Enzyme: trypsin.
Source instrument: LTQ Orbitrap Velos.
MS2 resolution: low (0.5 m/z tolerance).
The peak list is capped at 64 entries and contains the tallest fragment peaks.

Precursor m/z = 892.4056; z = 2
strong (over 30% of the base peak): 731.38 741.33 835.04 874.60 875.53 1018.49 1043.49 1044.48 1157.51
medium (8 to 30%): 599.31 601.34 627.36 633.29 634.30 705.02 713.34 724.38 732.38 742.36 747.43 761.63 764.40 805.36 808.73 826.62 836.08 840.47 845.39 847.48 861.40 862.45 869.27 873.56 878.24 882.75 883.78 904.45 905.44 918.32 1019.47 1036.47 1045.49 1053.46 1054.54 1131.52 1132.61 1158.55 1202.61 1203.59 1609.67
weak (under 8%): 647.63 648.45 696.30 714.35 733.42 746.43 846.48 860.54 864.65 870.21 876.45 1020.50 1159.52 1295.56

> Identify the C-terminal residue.
Arginine, written R.

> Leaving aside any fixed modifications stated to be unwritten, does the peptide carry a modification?
No, none to report.

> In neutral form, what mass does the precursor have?
The expression (m/z − 1.00728) × 2 evaluates to 1782.797 Da.

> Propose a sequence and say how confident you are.
DFLNHNPTNPSWADR
Confidence: almost certain, 99%
Other contenders: nothing close

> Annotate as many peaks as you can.
634.30 = y5, 731.38 = y6 +P, 845.39 = y7 +N, 1043.49 = y9 +PT, 1157.51 = y10 +N, 705.02 = y12^2+ +NH, 761.63 = y13^2+ +L, 835.04 = y14^2+ +F, 627.36 = b5, 741.33 = b6 +N, 1053.46 = b9 +PTN, 1609.67 = b14, 805.36 = b14^2+, 724.38 = b6-NH3, 1036.47 = b9-NH3, 599.31 = a5, 713.34 = a6 or y6-H2O, 732.38 = y6 iso1, 742.36 = b6 iso1, 846.48 = y7 iso1, 1044.48 = y9 iso1, 1054.54 = b9 iso1, 1158.55 = y10 iso1

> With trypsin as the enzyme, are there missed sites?
No, none.